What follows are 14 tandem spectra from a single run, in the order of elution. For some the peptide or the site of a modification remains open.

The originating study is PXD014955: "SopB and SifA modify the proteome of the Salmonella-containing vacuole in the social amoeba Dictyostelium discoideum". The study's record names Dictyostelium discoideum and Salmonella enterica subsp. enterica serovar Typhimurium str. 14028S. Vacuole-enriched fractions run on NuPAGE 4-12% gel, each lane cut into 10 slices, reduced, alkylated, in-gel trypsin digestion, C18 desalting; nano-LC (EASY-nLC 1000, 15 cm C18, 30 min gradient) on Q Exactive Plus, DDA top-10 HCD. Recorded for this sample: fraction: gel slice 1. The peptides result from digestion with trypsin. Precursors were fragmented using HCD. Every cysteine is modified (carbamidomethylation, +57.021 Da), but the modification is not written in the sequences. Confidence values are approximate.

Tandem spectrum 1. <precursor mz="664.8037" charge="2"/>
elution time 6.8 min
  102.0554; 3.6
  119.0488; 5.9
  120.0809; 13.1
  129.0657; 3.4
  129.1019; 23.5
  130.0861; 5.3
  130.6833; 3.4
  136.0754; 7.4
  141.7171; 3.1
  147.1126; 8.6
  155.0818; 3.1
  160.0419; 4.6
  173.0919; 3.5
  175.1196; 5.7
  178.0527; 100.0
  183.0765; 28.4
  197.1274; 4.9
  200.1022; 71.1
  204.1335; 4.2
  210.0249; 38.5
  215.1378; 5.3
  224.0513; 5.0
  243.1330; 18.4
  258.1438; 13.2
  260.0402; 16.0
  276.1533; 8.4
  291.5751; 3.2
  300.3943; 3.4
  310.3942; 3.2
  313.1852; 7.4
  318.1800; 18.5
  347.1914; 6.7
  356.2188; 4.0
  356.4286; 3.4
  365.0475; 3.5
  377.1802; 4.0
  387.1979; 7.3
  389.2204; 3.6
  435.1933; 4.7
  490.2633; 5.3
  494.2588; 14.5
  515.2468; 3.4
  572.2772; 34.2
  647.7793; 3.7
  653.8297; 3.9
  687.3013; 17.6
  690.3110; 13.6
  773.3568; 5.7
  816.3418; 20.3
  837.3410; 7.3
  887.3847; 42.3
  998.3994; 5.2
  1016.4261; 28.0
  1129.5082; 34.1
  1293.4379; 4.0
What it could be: {"AQLEAEDGGAPRD": "probable"}
Calculated monoisotopic mass: 1327.6004 Da
Backbone bonds with an ion: 7 of 12
Fragment matches:
b2	200.1022
y9	887.3847
y6	572.2772
y11	1129.5082
b2-NH3	183.0765
y10	1016.4261
y8	816.3418
LE internal	243.1330
y7	687.3013
b3	313.1852
y3	387.1979
LE-CO internal	215.1378
y9-H2O^2	435.1933
imm(E)	102.0554
GA internal	129.0657

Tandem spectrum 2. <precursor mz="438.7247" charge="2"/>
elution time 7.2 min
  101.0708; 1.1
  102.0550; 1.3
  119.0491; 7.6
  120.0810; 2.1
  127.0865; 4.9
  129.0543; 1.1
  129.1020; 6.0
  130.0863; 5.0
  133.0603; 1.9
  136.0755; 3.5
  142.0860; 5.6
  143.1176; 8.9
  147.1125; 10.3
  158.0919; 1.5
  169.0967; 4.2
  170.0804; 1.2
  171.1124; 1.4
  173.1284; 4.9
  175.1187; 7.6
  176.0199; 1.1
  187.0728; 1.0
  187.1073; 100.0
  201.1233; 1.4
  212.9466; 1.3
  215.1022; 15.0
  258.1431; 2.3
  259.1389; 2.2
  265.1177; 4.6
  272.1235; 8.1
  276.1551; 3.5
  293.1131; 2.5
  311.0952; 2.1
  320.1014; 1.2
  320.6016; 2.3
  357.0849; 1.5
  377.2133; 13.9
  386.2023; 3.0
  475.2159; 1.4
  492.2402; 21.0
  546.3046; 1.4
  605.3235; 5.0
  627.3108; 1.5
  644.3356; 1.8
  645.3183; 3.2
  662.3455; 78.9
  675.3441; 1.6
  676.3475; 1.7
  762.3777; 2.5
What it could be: {"DVGIDTTR": "probable"}
Calculated monoisotopic mass: 875.4349 Da
Backbone bonds with an ion: 5 of 7
Fragment matches:
a2	187.1073
y6	662.3455
y4	492.2402
b2	215.1022
y3	377.2133
GI-CO internal	143.1176
b3	272.1235
y1	175.1187
y5	605.3235
y6-NH3	645.3183
y2-NH3	259.1389
y6-H2O	644.3356
y1-NH3	158.0919
GI internal	171.1124
y4-NH3	475.2159

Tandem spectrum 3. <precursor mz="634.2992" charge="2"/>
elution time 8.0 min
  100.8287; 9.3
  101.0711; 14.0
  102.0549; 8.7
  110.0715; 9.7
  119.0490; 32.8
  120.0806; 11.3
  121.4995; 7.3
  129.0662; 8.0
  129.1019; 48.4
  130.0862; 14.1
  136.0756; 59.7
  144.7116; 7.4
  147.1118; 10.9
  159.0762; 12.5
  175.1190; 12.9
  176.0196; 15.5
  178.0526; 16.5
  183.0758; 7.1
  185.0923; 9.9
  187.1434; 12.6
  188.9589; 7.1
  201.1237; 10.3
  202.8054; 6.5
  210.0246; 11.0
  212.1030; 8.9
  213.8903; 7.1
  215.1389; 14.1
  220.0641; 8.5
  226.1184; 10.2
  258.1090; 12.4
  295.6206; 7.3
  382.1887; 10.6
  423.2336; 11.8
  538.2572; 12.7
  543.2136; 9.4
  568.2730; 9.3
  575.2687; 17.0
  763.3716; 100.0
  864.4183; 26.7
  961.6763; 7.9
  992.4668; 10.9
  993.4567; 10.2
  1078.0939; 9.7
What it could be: not identified

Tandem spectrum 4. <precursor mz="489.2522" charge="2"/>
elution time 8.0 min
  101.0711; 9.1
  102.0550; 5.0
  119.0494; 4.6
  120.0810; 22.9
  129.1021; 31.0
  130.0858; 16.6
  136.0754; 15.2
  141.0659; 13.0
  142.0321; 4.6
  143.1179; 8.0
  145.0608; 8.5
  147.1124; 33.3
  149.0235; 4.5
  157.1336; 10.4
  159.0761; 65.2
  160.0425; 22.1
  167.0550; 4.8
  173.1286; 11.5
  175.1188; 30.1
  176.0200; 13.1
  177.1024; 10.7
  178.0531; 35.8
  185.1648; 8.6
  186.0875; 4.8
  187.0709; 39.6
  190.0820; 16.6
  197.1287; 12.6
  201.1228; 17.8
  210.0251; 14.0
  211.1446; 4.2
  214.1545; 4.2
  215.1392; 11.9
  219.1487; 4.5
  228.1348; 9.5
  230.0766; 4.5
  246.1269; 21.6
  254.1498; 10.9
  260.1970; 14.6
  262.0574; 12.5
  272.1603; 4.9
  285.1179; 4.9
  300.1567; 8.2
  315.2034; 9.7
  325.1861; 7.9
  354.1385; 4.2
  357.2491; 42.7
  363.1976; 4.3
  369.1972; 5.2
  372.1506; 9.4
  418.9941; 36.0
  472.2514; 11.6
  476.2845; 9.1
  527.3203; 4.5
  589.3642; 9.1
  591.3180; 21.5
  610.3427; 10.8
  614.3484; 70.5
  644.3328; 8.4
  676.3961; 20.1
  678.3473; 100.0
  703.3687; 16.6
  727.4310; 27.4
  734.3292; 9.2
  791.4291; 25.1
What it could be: {"DAISSM(ox)PLK": "probable"}
Calculated monoisotopic mass: 976.4899 Da
Backbone bonds with an ion: 6 of 8
Fragment matches:
y6	678.3473
y6-CH4SO	614.3484
a2	159.0761
y3	357.2491
b2	187.0709
y1	147.1124
y1-H2O	129.1021
y7-CH4SO	727.4310
y7	791.4291
y5	591.3180
y1-NH3	130.0858
y2	260.1970
b3	300.1567
a3	272.1603
y5-CH4SO	527.3203

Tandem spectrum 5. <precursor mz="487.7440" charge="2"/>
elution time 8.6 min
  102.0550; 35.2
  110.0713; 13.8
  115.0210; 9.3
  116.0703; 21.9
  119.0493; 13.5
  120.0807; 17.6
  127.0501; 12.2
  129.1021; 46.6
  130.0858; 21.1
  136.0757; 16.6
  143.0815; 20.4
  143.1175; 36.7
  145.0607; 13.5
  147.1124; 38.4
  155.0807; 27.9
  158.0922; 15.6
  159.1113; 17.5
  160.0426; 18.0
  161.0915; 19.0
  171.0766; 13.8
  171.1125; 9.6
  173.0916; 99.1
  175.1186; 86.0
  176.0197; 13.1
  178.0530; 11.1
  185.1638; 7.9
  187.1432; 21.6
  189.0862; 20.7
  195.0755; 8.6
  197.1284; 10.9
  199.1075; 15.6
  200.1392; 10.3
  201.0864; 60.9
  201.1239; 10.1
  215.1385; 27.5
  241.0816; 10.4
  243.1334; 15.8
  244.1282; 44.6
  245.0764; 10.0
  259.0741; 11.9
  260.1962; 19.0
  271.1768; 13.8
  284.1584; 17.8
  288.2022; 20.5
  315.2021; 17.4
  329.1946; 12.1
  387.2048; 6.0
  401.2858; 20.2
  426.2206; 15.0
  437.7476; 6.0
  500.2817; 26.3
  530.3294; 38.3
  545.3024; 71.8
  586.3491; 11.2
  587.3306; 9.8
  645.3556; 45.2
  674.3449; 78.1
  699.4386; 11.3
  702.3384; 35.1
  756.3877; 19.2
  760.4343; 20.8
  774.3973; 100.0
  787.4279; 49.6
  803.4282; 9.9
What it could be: {"AEEDELIR": "probable"}
Calculated monoisotopic mass: 973.4716 Da
Backbone bonds with an ion: 6 of 7
Fragment matches:
y6	774.3973
a2	173.0916
y1	175.1186
b2	201.0864
y5	645.3556
y4	530.3294
imm(E)	102.0550
y2	288.2022
y3	401.2858
y6-H2O	756.3877
y1-NH3	158.0922
y2-NH3	271.1768

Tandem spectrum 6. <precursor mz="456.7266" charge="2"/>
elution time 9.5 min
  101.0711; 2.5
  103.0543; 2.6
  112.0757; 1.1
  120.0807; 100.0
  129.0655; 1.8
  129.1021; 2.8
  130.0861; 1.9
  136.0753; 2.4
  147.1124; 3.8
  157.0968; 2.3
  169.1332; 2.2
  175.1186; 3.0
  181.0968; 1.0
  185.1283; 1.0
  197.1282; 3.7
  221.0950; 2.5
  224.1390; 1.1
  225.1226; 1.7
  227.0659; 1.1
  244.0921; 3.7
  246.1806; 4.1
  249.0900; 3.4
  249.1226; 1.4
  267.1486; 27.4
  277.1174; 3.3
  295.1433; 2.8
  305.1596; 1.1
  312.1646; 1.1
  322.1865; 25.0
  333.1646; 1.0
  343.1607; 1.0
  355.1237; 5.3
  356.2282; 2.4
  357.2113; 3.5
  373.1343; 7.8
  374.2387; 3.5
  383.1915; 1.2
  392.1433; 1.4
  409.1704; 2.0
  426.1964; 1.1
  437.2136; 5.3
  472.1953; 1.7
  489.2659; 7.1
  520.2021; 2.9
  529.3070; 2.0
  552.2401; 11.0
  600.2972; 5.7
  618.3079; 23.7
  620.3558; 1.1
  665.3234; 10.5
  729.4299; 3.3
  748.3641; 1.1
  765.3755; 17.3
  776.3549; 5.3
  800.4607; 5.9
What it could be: {"FFEDQVK": "confident"}
Calculated monoisotopic mass: 911.4389 Da
Backbone bonds with an ion: 6 of 6
Fragment matches:
imm(F)	120.0807
a2	267.1486
y5	618.3079
y6	765.3755
EDQ internal	373.1343
y4	489.2659
y5-H2O	600.2972
EDQ-H2O internal	355.1237
y2	246.1806
y1	147.1124
DQ internal	244.0921
y3-NH3	357.2113
y3	374.2387
FE internal	277.1174
FEDQ internal	520.2021
y1-H2O	129.1021
b2	295.1433
imm(Q)	101.0711
y3-H2O	356.2282
y1-NH3	130.0861
FE-CO internal	249.1226
FED internal	392.1433
y6^2	383.1915
DQV internal	343.1607

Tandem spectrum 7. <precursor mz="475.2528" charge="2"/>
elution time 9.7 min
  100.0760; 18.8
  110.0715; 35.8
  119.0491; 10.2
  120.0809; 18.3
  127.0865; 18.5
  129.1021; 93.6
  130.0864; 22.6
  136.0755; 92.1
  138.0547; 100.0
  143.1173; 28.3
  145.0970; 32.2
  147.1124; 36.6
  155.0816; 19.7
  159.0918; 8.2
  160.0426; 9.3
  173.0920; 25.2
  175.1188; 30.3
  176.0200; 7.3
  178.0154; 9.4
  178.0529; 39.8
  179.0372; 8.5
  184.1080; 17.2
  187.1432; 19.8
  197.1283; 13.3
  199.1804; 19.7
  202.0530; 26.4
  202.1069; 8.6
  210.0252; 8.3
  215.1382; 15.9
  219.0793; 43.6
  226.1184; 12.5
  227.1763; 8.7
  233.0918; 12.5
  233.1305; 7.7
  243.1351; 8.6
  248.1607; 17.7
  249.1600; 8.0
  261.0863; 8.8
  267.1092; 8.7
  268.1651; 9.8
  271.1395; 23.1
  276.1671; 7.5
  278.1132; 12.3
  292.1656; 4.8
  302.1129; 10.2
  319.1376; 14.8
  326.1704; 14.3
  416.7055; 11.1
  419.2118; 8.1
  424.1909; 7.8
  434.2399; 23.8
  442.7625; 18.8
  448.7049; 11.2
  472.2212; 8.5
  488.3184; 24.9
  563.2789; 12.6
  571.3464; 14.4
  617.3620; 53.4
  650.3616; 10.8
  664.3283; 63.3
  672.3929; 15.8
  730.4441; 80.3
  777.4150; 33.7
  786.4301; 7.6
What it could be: {"ATITEWTK": "probable"}
Calculated monoisotopic mass: 948.4916 Da
Backbone bonds with an ion: 6 of 7
Fragment matches:
y1-H2O	129.1021
y5	664.3283
y1	147.1124
y6	777.4150
a2	145.0970
b2	173.0920
y3	434.2399
y1-NH3	130.0864
b2-H2O	155.0816
y2	248.1607
y4	563.2789
b3-H2O	268.1651
imm(W)	159.0918

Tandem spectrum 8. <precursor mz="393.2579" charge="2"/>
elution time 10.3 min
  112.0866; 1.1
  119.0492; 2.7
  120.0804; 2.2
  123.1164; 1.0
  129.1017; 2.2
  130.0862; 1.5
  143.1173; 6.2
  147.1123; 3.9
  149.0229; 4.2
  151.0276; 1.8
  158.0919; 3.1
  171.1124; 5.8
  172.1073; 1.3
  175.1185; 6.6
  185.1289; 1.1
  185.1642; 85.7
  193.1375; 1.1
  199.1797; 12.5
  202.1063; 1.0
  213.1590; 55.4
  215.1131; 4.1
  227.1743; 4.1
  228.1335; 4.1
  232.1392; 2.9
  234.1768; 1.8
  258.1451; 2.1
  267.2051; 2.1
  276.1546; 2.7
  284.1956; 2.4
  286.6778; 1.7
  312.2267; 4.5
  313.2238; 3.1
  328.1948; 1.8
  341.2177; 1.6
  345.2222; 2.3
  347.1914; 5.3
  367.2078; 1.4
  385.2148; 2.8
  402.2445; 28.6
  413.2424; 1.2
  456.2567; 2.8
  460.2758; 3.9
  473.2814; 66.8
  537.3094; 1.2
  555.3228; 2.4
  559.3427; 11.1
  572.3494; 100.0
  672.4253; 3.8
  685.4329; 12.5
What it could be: {"LLVLAEK": "probable"}
Calculated monoisotopic mass: 784.5058 Da
Backbone bonds with an ion: 6 of 6
Fragment matches:
a2	199.1797
y5	559.3427
y3	347.1914
b2	227.1743
y1	147.1123
y4	460.2758
y6	672.4253
y2	276.1546
y1-H2O	129.1017
y2-H2O	258.1451
y1-NH3	130.0862
Further peaks fit a co-eluting peptide: VLVAGLGR/2 at m/z 392.76, with y1 175.1185, b2 213.1590, y2 232.1392, b3 312.2267, y3 345.2222, y4 402.2445, y5 473.2814, y6 572.3494, y7 685.4329

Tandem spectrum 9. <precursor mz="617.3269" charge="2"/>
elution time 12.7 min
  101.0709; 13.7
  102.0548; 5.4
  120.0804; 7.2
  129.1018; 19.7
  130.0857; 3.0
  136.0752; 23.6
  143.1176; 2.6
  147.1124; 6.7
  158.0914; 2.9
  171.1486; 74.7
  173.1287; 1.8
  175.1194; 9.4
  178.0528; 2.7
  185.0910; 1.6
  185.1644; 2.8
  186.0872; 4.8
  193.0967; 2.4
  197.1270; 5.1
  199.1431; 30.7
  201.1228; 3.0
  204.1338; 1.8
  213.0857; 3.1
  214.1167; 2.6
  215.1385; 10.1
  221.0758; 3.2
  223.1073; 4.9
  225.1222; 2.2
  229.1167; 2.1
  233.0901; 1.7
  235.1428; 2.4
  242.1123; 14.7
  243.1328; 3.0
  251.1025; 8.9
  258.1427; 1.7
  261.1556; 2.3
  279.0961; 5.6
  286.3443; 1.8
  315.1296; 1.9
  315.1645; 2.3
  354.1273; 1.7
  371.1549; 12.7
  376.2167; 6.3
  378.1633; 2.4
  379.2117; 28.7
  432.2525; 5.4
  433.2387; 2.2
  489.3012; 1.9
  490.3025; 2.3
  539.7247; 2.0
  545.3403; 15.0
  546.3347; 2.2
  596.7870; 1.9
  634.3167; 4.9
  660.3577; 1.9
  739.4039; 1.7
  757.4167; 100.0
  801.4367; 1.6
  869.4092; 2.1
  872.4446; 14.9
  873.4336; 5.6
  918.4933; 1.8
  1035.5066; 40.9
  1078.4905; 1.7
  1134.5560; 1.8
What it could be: {"VVYDPDLTGVR": "confident"}
Calculated monoisotopic mass: 1232.6401 Da
Backbone bonds with an ion: 7 of 10
Fragment matches:
y7	757.4167
a2	171.1486
y9	1035.5066
b2	199.1431
y7^2	379.2117
imm(Y)	136.0752
y5	545.3403
y8	872.4446
LT internal	215.1385
y1	175.1194
YD-CO internal	251.1025
YD internal	279.0961
y4	432.2525
LT-H2O internal	197.1270
DP internal	213.0857
DL-CO internal	201.1228
y1-NH3	158.0914
VYD internal	378.1633
DL internal	229.1167
y6	660.3577
TGV internal	258.1427
y7-H2O	739.4039
DP-CO internal	185.0910

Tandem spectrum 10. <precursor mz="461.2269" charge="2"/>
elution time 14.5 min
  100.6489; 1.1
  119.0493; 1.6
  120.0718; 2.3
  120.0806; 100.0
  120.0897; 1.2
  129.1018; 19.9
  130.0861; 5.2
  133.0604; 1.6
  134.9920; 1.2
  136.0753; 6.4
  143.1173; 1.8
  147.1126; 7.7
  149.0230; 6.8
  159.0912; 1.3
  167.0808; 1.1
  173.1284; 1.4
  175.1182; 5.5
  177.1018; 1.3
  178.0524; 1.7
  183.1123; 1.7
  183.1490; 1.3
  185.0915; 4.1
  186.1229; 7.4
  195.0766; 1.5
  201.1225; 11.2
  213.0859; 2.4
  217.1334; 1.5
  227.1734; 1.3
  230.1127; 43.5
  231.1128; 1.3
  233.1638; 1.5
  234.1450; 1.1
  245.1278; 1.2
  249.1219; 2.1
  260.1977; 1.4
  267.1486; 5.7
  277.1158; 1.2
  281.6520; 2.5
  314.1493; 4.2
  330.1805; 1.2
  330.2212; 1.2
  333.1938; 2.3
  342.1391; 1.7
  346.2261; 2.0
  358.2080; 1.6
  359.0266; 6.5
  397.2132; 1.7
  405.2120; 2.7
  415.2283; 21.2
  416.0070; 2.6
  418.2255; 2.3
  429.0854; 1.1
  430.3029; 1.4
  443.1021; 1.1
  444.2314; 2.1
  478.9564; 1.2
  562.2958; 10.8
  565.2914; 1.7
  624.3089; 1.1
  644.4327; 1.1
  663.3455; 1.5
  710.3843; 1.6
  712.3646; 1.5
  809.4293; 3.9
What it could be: {"(pyro)-QTFFGKPN": "likely"}
Fragment matches:
imm(F)	120.0806
y2	230.1127
y4	415.2283
y5	562.2958
GK internal	186.1229
a2	185.0915
y5^2	281.6520
b2	213.0859
FGK internal	333.1938
TF internal	249.1219
y1	133.0604
y3	358.2080
b2-H2O	195.0766
TF-H2O internal	231.1128

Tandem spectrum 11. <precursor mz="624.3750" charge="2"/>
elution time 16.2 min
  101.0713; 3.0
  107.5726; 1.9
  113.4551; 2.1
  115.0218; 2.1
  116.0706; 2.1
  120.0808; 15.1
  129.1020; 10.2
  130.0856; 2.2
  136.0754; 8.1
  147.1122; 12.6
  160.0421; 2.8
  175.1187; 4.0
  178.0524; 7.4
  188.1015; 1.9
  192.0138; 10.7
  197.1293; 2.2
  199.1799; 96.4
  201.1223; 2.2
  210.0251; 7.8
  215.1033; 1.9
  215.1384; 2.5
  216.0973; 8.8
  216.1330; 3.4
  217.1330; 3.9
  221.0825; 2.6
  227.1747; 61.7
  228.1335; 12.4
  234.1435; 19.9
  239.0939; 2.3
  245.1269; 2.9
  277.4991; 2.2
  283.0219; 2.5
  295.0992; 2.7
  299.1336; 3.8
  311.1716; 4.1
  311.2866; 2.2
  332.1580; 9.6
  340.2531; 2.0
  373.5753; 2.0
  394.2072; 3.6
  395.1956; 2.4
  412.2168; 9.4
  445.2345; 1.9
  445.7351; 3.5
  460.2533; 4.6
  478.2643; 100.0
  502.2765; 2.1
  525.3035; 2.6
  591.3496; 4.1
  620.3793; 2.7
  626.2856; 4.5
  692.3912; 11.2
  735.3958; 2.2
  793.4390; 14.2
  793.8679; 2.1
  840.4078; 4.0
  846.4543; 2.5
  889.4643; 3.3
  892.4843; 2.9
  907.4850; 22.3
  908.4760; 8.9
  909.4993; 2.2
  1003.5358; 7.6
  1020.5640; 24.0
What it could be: unidentified

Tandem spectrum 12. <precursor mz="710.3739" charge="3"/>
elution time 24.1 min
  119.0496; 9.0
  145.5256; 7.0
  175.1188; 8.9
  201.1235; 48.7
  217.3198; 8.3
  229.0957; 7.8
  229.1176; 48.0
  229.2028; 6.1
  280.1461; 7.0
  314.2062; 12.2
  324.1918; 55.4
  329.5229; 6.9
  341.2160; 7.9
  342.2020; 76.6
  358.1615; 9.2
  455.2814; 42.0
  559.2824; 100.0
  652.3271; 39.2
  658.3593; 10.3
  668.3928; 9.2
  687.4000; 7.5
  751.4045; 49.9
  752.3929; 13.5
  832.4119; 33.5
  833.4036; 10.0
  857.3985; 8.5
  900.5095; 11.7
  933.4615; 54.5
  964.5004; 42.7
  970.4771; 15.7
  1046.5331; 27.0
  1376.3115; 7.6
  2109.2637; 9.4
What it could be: {"DLESAINNLLITSSVPASER": "confident"}
Calculated monoisotopic mass: 2128.1012 Da
Backbone bonds with an ion: 10 of 19
Fragment matches:
y5	559.2824
y9	933.4615
a2	201.1235
b2	229.1176
y8	832.4119
y10	1046.5331
b9	970.4771
y6	658.3593
b3	358.1615
y1	175.1188
b8	857.3985
NLL internal	341.2160
y5^2	280.1461

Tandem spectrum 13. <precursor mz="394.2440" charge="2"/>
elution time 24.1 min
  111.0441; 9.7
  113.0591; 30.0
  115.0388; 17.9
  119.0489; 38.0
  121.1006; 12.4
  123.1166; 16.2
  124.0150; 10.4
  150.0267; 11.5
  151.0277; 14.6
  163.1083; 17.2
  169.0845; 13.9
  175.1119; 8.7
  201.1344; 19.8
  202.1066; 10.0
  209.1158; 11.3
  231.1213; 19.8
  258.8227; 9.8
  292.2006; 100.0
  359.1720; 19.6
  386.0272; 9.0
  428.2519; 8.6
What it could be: no confident match

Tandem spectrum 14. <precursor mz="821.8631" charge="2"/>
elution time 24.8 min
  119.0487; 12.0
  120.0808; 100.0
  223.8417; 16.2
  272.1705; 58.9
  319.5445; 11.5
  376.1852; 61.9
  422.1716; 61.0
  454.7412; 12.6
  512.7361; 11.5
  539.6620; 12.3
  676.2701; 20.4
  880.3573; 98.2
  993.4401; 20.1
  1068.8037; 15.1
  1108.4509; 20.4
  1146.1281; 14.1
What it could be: {"(pyro)-QYFLDLGFDCEPR": "likely", "(pyro)-QYFIDLGFDCEPR": "unlikely"}
Fragment matches under the best match:
imm(F)	120.0808
y7	880.3573
FLD internal	376.1852
b3	422.1716
y2	272.1705
y5	676.2701
y8	993.4401